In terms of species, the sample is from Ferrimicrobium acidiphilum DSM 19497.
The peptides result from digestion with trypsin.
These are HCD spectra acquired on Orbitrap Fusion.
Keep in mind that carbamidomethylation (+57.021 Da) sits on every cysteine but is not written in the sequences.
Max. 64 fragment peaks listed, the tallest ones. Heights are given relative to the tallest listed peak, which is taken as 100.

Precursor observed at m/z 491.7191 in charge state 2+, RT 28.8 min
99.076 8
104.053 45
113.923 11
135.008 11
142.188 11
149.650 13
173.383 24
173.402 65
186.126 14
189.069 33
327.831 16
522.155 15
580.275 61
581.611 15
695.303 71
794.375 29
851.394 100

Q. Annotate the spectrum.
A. 104.05 [Imm-M]; 189.07 [b2]; 580.28 [y4]; 695.30 [y5]; 794.38 [y6]; 851.39 [y7]

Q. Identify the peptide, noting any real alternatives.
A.
1. MGVDFEER (prob. 99%)